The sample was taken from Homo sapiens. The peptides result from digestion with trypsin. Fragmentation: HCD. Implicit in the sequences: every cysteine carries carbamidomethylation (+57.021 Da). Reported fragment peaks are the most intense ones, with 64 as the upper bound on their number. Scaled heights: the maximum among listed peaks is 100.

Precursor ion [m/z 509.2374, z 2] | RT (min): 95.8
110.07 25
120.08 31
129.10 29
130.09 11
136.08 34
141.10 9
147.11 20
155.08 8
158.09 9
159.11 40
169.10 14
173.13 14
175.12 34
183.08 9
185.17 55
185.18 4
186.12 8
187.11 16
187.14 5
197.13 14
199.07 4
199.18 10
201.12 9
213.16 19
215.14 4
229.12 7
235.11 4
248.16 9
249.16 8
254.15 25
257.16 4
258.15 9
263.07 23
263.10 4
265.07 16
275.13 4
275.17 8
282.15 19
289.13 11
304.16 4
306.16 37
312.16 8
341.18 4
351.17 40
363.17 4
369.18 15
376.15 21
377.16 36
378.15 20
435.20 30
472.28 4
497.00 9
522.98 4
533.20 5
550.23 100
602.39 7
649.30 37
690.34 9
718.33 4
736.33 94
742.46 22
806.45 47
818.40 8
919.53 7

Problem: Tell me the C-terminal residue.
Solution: Arginine (R)

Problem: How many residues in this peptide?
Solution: The peptide has 9 residues.

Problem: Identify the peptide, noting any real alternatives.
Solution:
1. [Gln->pyro-Glu]-QAVSVDEMR (very strong)

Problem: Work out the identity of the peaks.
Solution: 155.08 is a(2); 158.09 is y(1)-NH3; 159.11 is VS-CO internal; 169.10 is VS-H2O internal; 175.12 is y(1); 183.08 is b(2); 187.11 is VS internal; 254.15 is a(3); 258.15 is AVS internal; 282.15 is b(3); 289.13 is y(2)-NH3; 306.16 is y(2); 341.18 is a(4); 351.17 is b(4)-H2O; 369.18 is b(4); 435.20 is y(3); 533.20 is y(4)-NH3; 550.23 is y(4); 649.30 is y(5); 718.33 is y(6)-H2O; 736.33 is y(6)

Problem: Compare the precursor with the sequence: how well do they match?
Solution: By calculation the m/z is 509.2371, which means an error of +0.5 ppm.